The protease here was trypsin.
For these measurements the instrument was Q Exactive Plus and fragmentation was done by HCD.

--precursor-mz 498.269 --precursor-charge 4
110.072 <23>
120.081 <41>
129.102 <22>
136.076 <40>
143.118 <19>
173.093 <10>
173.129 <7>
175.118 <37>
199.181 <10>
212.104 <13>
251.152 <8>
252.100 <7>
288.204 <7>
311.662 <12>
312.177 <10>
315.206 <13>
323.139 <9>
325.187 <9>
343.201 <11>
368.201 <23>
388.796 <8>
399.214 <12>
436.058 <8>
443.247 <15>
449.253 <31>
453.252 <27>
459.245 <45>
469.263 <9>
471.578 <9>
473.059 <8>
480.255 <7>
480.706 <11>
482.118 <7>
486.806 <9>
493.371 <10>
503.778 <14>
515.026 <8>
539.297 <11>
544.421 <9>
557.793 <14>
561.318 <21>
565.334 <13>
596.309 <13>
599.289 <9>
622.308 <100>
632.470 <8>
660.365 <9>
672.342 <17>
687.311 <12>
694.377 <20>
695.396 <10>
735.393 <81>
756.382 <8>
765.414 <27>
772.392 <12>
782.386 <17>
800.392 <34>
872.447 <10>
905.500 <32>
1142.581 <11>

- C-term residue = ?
  Residue: arginine (R).

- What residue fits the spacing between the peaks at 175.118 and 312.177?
  The gap is 137.059, which matches histidine (H), residue mass 137.059.

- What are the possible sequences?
  #1 LGLHYDTLATGIIYFHR | 99%

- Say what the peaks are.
  110.072 Imm-H
120.081 Imm-F
136.076 Imm-Y
143.118 a2
173.093 int(AT)
175.118 y1
251.152 int(LH)
311.662 y4++
312.177 y2
368.201 y5++
453.252 y7++
459.245 y3
503.778 y8++
539.297 y9++
622.308 y4
735.393 y5
782.386 b7-H2O
800.392 b7
905.500 y7
1142.581 b11

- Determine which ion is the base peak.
  At m/z 622.308: y4, corresponding to the last 4 residues (YFHR), charge 1+.